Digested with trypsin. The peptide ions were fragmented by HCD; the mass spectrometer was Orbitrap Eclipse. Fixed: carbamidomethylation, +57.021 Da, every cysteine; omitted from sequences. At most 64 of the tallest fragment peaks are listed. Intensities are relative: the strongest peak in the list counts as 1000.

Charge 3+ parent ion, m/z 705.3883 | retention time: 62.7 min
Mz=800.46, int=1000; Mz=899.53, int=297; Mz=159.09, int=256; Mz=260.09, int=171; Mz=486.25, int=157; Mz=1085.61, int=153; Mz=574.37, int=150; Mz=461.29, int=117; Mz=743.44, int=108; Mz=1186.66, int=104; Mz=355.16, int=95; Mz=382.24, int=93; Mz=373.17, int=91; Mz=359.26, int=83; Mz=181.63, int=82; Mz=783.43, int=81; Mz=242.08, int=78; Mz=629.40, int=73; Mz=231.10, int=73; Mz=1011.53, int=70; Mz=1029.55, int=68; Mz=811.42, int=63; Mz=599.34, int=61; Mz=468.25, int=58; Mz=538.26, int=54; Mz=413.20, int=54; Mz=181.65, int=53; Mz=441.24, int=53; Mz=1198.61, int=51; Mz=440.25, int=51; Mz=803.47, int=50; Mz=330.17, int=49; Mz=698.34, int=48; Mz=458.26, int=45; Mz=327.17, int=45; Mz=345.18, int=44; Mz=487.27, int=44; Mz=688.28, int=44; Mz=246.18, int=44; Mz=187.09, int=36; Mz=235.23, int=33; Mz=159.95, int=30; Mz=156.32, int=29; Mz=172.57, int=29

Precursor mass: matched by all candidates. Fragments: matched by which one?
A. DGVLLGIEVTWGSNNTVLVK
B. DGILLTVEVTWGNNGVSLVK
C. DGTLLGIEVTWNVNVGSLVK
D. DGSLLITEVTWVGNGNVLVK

DGSLLITEVTWVGNGNVLVK, option D. Tally of matched b and y ions: 2 for A, 2 for B, 2 for C and 13 for D.

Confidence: secure, 99%
Ion assignments: 246.18 y2+ +VK, 359.26 y3+ +L, 629.40 y6+ +GNV, 743.44 y7+ +N, 800.46 y8+ +G, 899.53 y9+ +V, 1085.61 y10+ +W, 1186.66 y11+ +T, 260.09 b3+ +DGS, 373.17 b4+ +L, 486.25 b5+ +L, 599.34 b6+ +I, 1029.55 b10+, 783.43 y8-NH3+, 242.08 b3-H2O+, 355.16 b4-H2O+, 468.25 b5-H2O+, 811.42 b8-H2O+, 1011.53 b10-H2O+, 458.26 a5+, 231.10 int TE, 159.09 immonium W